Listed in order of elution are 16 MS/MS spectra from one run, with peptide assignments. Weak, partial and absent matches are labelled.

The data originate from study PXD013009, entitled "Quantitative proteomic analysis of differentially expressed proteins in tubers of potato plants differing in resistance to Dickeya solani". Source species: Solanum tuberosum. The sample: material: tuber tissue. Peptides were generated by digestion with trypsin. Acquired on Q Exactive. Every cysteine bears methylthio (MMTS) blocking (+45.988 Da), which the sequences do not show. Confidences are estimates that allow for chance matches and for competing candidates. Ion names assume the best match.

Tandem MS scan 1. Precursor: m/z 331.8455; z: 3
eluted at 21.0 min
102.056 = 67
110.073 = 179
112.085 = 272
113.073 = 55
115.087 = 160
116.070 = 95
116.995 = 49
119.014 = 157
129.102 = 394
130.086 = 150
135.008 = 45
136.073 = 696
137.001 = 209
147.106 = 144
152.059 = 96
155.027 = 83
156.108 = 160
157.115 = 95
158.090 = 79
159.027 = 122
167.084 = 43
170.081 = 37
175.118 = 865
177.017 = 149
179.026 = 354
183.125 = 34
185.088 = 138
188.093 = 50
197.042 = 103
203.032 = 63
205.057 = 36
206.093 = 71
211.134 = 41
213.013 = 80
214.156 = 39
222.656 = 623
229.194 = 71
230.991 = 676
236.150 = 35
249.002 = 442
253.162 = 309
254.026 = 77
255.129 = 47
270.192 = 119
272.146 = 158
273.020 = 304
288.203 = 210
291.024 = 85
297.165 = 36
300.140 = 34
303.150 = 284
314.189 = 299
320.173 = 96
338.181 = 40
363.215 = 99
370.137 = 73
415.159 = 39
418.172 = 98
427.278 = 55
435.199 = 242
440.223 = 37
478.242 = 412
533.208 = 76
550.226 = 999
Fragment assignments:
| m/z | ion |
|---|---|
| 175.118 | y1 +R |
| 222.656 | y3^2+ +IR |
| 320.173 | b2 +YR |
| 435.199 | b3 +D |
| 550.226 | b4 +D |
| 158.090 | y1-17 |
| 427.278 | y3-17 |
| 418.172 | b3-17 |
| 136.073 | immonium Y |
Interpretation: YRDDIRR - 0.25 or something unlisted - 0.75

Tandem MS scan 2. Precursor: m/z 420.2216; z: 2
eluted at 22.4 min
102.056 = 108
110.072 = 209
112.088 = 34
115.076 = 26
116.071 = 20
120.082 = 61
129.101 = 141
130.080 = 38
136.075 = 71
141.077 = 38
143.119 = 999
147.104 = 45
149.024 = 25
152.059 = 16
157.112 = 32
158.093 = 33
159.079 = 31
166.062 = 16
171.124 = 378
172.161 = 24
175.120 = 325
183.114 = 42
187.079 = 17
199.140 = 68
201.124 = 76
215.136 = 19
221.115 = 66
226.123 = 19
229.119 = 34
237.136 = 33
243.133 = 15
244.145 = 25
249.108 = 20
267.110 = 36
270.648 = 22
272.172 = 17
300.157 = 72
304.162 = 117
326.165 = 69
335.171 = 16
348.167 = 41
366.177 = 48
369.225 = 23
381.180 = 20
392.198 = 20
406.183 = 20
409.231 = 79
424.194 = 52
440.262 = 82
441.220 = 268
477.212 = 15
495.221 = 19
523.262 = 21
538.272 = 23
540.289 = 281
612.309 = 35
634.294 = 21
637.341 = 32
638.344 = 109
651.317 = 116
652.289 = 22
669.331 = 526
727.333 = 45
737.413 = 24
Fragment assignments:
| m/z | ion |
|---|---|
| 175.120 | y1 +R |
| 304.162 | y2 +E |
| 441.220 | y3 +H |
| 540.289 | y4 +V |
| 270.648 | y4^2+ |
| 669.331 | y5 +E |
| 335.171 | y5^2+ |
| 300.157 | b3 +GIE |
| 158.093 | y1-17 |
| 424.194 | y3-17 |
| 523.262 | y4-17 |
| 651.317 | y5-18 |
| 326.165 | y5-18^2+ |
| 143.119 | a2 |
| 201.124 | int. EV-28 |
| 229.119 | int. EV |
| 237.136 | int. VH |
| 243.133 | int. IE |
| 267.110 | int. HE |
| 348.167 | int. EVH-18 |
| 366.177 | int. EVH |
| 495.221 | int. EVHE |
| 102.056 | immonium E |
| 110.072 | immonium H |
| 112.088 | immonium R-17 |
Interpretation: GIEVHER - 0.90
Error: -1.3 ppm; Share of listed intensity explained: 66%

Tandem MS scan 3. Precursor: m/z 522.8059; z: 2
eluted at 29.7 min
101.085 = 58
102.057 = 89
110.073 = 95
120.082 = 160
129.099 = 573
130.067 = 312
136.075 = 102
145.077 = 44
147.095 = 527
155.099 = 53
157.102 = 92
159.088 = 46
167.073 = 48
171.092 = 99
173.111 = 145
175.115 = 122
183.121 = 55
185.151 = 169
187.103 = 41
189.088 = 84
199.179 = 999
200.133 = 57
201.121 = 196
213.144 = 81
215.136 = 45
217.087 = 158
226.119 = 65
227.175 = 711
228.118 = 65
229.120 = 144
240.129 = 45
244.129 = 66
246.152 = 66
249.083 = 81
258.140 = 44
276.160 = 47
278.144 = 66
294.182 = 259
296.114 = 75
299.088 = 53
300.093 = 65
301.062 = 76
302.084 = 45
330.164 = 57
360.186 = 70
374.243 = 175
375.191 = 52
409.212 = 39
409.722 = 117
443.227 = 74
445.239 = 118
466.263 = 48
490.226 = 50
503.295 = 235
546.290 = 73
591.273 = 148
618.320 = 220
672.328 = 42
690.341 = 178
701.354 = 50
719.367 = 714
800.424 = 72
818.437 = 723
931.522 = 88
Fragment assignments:
| m/z | ion |
|---|---|
| 503.295 | y4 |
| 618.320 | y5 +D |
| 719.367 | y6 +T |
| 360.186 | y6^2+ |
| 818.437 | y7 +V |
| 409.722 | y7^2+ |
| 931.522 | y8 +L |
| 466.263 | y8^2+ |
| 227.175 | b2 +LL |
| 701.354 | y6-18 |
| 800.424 | y7-18 |
| 199.179 | a2 |
Interpretation: LLVTDEARK - 0.90
Error: -0.3 ppm; Share of listed intensity explained: 41%

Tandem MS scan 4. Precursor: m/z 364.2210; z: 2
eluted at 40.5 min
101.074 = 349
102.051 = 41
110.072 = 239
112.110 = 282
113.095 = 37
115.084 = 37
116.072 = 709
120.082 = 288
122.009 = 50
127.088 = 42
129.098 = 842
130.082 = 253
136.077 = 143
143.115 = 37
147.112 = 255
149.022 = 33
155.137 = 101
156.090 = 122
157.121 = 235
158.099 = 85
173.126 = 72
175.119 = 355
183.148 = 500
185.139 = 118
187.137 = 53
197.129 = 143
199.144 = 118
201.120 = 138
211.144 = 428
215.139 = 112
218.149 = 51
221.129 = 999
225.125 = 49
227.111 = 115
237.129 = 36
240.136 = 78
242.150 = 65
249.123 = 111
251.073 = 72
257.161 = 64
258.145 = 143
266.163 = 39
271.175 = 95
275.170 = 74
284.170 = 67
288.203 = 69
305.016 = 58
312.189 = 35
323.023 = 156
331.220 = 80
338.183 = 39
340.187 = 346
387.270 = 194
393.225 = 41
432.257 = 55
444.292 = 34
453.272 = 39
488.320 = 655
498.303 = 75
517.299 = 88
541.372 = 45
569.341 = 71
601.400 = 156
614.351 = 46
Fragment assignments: none
Interpretation: no reliable match

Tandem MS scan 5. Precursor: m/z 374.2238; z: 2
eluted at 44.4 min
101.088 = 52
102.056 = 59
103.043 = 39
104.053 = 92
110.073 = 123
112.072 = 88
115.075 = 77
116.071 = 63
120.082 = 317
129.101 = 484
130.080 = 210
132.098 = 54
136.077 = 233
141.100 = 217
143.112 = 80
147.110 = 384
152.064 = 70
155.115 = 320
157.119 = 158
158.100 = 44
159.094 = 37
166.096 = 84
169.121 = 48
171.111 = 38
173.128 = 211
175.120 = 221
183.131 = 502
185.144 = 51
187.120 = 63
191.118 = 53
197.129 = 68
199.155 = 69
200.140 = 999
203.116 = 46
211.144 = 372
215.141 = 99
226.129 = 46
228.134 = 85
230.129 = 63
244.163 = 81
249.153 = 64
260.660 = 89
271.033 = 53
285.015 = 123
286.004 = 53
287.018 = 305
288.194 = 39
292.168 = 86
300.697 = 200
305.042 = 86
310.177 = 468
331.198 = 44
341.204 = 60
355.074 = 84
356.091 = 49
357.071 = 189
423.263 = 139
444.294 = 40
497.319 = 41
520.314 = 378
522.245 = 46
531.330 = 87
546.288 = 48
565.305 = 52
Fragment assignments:
| m/z | ion |
|---|---|
| 147.110 | y1 +K |
| 310.177 | y2 +Y |
| 423.263 | y3 +L |
| 520.314 | y4 +P |
| 260.660 | y4^2+ |
| 171.111 | b2 +AV |
| 228.134 | b3 +G |
| 129.101 | y1-18 |
| 292.168 | y2-18 |
| 200.140 | a3 |
| 136.077 | immonium Y |
Interpretation: AVGPLYK - 0.55 or something unlisted - 0.45

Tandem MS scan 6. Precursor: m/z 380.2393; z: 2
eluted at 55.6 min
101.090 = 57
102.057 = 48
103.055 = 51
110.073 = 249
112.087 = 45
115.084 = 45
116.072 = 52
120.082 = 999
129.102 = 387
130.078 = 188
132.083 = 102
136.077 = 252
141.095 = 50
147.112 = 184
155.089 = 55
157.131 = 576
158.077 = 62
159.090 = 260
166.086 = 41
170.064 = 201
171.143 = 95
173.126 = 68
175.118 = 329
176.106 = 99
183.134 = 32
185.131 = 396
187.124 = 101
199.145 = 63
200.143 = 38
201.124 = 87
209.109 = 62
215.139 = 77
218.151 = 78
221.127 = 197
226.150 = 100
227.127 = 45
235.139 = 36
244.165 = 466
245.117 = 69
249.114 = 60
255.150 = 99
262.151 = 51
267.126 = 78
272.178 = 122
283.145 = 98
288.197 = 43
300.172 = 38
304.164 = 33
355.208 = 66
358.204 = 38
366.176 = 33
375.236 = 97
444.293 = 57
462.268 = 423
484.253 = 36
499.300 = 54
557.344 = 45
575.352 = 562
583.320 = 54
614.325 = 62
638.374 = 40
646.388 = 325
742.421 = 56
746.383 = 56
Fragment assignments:
| m/z | ion |
|---|---|
| 175.118 | y1 +R |
| 262.151 | y2 +S |
| 375.236 | y3 +I |
| 462.268 | y4 +S |
| 575.352 | y5 +I |
| 646.388 | y6 +A |
| 185.131 | b2 +IA |
| 557.344 | y5-18 |
| 157.131 | a2 |
| 112.087 | immonium R-17 |
Interpretation: IAISISR - 0.30 or LAISLSR - 0.30 or LALSLSR - 0.30

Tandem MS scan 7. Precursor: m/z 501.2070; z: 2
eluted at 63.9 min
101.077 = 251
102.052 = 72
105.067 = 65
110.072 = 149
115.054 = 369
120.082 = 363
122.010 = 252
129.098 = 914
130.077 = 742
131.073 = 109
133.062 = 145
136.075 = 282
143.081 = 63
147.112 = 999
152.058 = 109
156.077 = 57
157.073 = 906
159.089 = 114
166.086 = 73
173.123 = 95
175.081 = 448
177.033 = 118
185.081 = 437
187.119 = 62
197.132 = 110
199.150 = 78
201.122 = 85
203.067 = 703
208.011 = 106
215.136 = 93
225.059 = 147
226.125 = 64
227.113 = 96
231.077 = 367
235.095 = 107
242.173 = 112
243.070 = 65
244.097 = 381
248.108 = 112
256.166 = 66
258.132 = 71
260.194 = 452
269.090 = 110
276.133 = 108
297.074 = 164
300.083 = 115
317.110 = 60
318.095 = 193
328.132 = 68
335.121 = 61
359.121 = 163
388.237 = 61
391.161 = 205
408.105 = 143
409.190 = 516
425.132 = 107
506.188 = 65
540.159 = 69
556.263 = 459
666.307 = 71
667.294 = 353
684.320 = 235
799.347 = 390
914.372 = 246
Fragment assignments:
| m/z | ion |
|---|---|
| 147.112 | y1 +K |
| 684.320 | y5 |
| 799.347 | y6 +D |
| 914.372 | y7 +D |
| 203.067 | b2 +SD |
| 318.095 | b3 +D |
| 667.294 | y5-17 |
| 300.083 | b3-18 |
| 136.075 | immonium Y |
Interpretation: SDDPKYCK - 0.45 or something unlisted - 0.55

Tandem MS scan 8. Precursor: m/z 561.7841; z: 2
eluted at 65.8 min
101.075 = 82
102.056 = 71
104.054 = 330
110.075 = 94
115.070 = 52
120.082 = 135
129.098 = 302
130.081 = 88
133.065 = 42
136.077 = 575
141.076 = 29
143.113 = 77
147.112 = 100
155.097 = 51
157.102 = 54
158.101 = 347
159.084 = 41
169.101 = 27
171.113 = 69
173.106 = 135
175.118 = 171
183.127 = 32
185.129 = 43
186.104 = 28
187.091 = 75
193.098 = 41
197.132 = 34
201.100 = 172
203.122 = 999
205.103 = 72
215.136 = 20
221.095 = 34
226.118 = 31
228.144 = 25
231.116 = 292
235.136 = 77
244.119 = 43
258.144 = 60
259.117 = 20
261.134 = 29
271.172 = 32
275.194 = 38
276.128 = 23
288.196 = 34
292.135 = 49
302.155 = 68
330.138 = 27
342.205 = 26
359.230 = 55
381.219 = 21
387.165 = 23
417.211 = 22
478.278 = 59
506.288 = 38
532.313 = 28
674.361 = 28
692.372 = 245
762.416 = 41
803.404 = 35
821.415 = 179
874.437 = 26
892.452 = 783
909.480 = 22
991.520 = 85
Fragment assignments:
| m/z | ion |
|---|---|
| 175.118 | y1 +R |
| 692.372 | y6 |
| 821.415 | y7 +E |
| 892.452 | y8 +A |
| 991.520 | y9 +V |
| 231.116 | b2 +MV |
| 302.155 | b3 +A |
| 674.361 | y6-18 |
| 803.404 | y7-18 |
| 874.437 | y8-18 |
| 203.122 | a2 |
| 171.113 | int. VA |
| 185.129 | int. AL |
| 102.056 | immonium E |
| 104.054 | immonium M |
| 120.082 | immonium F |
Interpretation: MVAEEGFALR - 0.90
Error: -0.3 ppm; Share of listed intensity explained: 51%

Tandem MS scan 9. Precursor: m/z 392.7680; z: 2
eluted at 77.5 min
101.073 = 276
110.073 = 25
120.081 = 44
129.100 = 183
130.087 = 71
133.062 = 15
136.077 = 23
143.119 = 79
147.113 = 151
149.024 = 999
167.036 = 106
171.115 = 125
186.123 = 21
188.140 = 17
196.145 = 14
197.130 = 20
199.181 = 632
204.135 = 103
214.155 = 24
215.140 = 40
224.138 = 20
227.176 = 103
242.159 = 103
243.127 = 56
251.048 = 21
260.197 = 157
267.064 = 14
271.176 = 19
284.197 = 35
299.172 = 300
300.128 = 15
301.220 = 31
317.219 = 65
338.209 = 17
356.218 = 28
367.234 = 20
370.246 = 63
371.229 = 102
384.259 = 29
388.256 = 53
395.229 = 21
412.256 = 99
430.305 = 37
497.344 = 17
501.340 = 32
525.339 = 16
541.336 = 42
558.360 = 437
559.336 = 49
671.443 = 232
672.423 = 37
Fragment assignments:
| m/z | ion |
|---|---|
| 147.113 | y1 +K |
| 260.197 | y2 +I |
| 388.256 | y3 +Q |
| 501.340 | y4 +L |
| 558.360 | y5 +G |
| 671.443 | y6 +L |
| 227.176 | b2 +IL |
| 284.197 | b3 +G |
| 525.339 | b5 +LQ |
| 130.087 | y1-17 |
| 370.246 | y3-18 |
| 371.229 | y3-17 |
| 541.336 | y5-17 |
| 199.181 | a2 |
| 497.344 | a5 |
| 384.259 | prec-17^2+ |
| 299.172 | int. GLQ |
| 412.256 | int. LGLQ |
Interpretation: ILGLQIK - 0.30 or ILGLQLK - 0.30 or IIGLQIK - 0.30

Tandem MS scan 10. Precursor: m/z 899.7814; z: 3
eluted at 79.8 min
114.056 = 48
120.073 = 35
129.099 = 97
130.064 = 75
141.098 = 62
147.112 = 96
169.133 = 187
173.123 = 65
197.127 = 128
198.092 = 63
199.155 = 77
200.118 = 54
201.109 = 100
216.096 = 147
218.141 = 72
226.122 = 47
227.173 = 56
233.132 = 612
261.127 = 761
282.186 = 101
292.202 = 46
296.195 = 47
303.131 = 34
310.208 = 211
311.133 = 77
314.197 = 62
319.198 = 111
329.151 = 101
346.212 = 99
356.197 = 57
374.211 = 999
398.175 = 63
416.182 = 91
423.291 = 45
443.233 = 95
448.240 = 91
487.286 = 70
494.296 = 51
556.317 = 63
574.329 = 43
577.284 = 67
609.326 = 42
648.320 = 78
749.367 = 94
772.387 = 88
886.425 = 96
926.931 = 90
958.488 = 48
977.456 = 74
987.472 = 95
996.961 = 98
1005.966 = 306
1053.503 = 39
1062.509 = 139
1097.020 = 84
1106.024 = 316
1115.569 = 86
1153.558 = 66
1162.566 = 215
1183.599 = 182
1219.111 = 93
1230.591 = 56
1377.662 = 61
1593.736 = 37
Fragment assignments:
| m/z | ion |
|---|---|
| 147.112 | y1 +K |
| 319.198 | y3 +TA |
| 448.240 | y4 +E |
| 577.284 | y5 +E |
| 648.320 | y6 +A |
| 749.367 | y7 +T |
| 886.425 | y8 +H |
| 987.472 | y9 +T |
| 1115.569 | y10 +K |
| 1230.591 | y11 +D |
| 1377.662 | y12 +F |
| 1593.736 | y14 +SE |
| 926.931 | y17^2+ +GTT |
| 977.456 | y18^2+ +T |
| 1005.966 | y19^2+ +G |
| 1062.509 | y20^2+ +L |
| 1106.024 | y21^2+ +S |
| 1162.566 | y22^2+ +L |
| 1219.111 | y23^2+ +L |
| 261.127 | b2 +M(ox)L |
| 374.211 | b3 +L |
| 574.329 | b5 +LS |
| 996.961 | y19-18^2+ |
| 1053.503 | y20-18^2+ |
| 1097.020 | y21-18^2+ |
| 1153.558 | y22-18^2+ |
| 197.127 | b2-64 |
| 356.197 | b3-18 |
| 556.317 | b5-18 |
| 233.132 | a2 |
| 346.212 | a3 |
| 216.096 | int. GTG |
| 227.173 | int. LL |
Interpretation: M(ox)LLLSLGTGTTSEFDKTHTAEETAK - 0.99
Error: +0.3 ppm; Share of listed intensity explained: 69%

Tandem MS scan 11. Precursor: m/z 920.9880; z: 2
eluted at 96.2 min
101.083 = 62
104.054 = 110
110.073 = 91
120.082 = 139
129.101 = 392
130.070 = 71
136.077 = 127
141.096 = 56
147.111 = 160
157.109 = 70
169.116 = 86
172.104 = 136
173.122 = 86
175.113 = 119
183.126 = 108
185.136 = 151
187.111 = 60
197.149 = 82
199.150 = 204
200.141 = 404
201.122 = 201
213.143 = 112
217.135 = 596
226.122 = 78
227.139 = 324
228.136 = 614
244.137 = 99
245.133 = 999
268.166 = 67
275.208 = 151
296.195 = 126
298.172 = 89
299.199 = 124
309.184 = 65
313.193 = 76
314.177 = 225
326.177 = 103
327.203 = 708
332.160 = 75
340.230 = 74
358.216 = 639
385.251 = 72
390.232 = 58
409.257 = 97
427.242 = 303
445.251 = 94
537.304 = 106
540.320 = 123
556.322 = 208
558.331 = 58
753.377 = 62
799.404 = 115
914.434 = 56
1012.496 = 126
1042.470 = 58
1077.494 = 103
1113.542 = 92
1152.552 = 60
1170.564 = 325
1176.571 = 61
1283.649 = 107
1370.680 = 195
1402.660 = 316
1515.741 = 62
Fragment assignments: none
Interpretation: unidentified

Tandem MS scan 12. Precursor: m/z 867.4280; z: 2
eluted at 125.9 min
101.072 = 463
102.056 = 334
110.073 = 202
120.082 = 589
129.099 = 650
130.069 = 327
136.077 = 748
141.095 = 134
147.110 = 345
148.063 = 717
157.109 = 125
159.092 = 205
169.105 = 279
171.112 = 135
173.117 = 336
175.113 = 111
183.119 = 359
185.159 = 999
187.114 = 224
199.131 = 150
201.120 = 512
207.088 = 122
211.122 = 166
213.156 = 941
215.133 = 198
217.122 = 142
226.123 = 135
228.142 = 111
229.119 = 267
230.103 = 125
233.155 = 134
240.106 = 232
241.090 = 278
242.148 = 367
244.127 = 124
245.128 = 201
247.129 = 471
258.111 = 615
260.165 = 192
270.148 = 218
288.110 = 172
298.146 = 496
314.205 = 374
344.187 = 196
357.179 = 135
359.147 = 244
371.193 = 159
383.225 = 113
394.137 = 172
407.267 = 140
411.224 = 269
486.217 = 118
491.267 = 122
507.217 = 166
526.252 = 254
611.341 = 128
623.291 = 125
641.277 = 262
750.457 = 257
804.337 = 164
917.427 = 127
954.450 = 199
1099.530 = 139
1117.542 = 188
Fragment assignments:
| m/z | ion |
|---|---|
| 148.063 | y1 +E |
| 247.129 | y2 +V |
| 213.156 | b2 +VL |
| 314.205 | b3 +T |
| 611.341 | b6 +PAE |
| 1117.542 | b10 |
| 229.119 | y2-18 |
| 486.217 | y4-18 |
| 1099.530 | b10-18 |
| 357.179 | int. QEV |
| 371.193 | int. LQE |
| 411.224 | int. PAEI |
| 526.252 | int. PAEID |
| 641.277 | int. PAEIDD |
| 101.072 | immonium Q |
| 102.056 | immonium E |
| 136.077 | immonium Y |
Interpretation: VLTPAEIDDYLQEVE - 0.90
Error: +0.4 ppm; Share of listed intensity explained: 34%

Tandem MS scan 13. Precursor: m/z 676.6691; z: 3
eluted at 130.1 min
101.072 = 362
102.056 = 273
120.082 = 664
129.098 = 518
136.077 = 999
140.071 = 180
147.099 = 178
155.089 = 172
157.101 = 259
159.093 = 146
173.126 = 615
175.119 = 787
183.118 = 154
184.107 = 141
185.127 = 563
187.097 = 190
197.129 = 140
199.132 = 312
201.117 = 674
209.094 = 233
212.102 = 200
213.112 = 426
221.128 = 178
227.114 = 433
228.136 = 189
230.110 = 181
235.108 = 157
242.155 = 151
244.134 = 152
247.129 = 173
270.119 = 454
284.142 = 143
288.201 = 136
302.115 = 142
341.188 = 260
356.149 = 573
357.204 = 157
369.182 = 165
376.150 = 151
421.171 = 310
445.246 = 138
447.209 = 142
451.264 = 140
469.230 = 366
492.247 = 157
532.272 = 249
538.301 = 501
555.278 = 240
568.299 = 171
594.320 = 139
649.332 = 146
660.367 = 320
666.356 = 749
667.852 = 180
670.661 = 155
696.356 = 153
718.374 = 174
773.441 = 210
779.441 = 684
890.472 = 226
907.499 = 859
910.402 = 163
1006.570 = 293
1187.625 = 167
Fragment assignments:
| m/z | ion |
|---|---|
| 175.119 | y1 +R |
| 532.272 | y4 +ELD |
| 660.367 | y5 +K |
| 773.441 | y6 +L |
| 1187.625 | y10 |
| 594.320 | y10^2+ |
| 667.852 | y11^2+ +F |
| 718.374 | y12^2+ +T |
| 230.110 | b2 +QT |
| 212.102 | b2-18 |
| 376.150 | b3-17 |
| 101.072 | a1 |
| 670.661 | prec-18^3+ |
| 102.056 | immonium E |
| 120.082 | immonium F |
| 136.077 | immonium Y |
Interpretation: QTYAETFGEDLLKELDR - 0.99
Error: +0.4 ppm; Share of listed intensity explained: 27%
Probably co-isolated: GPDVSVPEELVQIQSYLR/3 at m/z 677.03, with y2 288.201, y3 451.264, y4 538.301, b6 555.278, y5 666.356, y6 779.441, y7 907.499, y8 1006.570

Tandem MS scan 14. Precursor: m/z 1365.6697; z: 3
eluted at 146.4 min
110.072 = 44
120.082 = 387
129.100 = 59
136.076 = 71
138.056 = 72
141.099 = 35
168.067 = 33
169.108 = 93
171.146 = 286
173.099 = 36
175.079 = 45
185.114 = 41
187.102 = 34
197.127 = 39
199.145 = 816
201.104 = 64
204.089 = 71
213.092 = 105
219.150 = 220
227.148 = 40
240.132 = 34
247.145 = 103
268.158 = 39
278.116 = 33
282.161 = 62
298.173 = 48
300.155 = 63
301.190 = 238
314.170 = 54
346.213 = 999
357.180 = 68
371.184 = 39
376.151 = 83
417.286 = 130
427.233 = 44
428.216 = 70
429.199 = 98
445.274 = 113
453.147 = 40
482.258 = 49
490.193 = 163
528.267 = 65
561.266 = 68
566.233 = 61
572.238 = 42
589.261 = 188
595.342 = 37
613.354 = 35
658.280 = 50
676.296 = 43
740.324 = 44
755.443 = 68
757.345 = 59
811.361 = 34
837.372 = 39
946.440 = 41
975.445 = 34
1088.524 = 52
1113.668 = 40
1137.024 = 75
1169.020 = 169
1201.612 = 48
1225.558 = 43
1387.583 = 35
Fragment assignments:
| m/z | ion |
|---|---|
| 740.324 | y7 |
| 811.361 | y8 +A |
| 1387.583 | y14 |
| 1169.020 | y23^2+ |
| 1225.558 | y24^2+ +I |
| 199.145 | b2 +VV |
| 346.213 | b3 +F |
| 1137.024 | y23-64^2+ |
| 197.127 | int. VP |
| 219.150 | int. VF-28 |
| 247.145 | int. VF |
| 300.155 | int. VAE |
| 314.170 | int. AEL |
| 376.151 | int. PDY |
| 490.193 | int. PDYN |
| 589.261 | int. PDYNV |
| 676.296 | int. PDYNVS |
| 110.072 | immonium H |
| 120.082 | immonium F |
| 136.076 | immonium Y |
Interpretation: VVFVPDYNVSVAELLIPASDLSEHISTAGMEASGTSNM(ox)K - 0.60 or something unlisted - 0.40

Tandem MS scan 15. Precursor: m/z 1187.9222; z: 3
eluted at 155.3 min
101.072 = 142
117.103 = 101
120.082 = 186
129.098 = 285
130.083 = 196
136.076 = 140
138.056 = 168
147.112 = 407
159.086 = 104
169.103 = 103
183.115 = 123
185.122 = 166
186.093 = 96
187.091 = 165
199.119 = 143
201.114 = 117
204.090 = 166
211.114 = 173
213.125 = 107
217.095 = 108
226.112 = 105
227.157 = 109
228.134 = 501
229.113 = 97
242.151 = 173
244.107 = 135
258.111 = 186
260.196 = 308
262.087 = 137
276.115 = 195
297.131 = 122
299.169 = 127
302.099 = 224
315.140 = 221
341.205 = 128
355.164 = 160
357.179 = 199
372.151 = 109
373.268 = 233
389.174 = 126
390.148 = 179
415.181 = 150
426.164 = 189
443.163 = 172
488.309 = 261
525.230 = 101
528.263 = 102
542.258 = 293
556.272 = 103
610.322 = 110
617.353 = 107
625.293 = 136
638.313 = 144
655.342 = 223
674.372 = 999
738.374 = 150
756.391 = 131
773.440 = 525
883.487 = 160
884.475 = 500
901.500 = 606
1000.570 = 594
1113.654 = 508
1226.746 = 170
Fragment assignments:
| m/z | ion |
|---|---|
| 147.112 | y1 +K |
| 260.196 | y2 +L |
| 488.309 | y4 +DL |
| 617.353 | y5 +E |
| 674.372 | y6 +G |
| 773.440 | y7 +V |
| 901.500 | y8 +Q |
| 1000.570 | y9 +V |
| 1113.654 | y10 +L |
| 1226.746 | y11 +L |
| 228.134 | b2 +VQ |
| 357.179 | b3 +E |
| 542.258 | b5 +NA |
| 655.342 | b6 +L |
| 756.391 | b7 +T |
| 883.487 | y8-18 |
| 884.475 | y8-17 |
| 525.230 | b5-17 |
| 638.313 | b6-17 |
| 738.374 | b7-18 |
| 242.151 | int. QL |
| 258.111 | int. QE |
| 262.087 | int. NM(ox) |
| 299.169 | int. NAL |
| 302.099 | int. DDA |
| 372.151 | int. QEN |
| 415.181 | int. LDDA |
| 101.072 | immonium Q |
Interpretation: VQENALTGTTTELDDASEANM(ox)QLLVQVGEDLLK - 0.90
Error: +1.2 ppm; Share of listed intensity explained: 61%

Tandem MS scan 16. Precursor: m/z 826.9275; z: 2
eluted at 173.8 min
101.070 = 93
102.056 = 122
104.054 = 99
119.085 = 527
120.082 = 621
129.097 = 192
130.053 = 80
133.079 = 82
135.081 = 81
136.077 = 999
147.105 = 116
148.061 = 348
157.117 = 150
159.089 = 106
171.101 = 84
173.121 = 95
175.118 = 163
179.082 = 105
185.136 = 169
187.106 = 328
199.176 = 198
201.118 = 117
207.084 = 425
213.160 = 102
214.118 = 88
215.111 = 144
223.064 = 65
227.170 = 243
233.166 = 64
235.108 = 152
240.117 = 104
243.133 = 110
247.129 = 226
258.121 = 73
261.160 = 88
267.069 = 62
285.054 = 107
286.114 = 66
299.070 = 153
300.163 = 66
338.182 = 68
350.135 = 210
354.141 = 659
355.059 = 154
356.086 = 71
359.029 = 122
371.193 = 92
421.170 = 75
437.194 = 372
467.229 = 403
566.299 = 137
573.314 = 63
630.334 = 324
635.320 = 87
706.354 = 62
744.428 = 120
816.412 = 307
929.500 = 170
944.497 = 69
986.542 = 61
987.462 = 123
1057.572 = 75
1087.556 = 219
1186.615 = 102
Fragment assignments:
| m/z | ion |
|---|---|
| 148.061 | y1 +E |
| 247.129 | y2 +V |
| 744.428 | b6 |
| 986.542 | b8 +LE |
| 1057.572 | b9 +A |
| 350.135 | int. YAD |
| 371.193 | int. IEQ |
| 421.170 | int. AYAD |
| 101.070 | immonium Q |
| 102.056 | immonium E |
| 120.082 | immonium F |
| 136.077 | immonium Y |
Interpretation: LIIEQFLEAYADVE - 0.55 or something unlisted - 0.45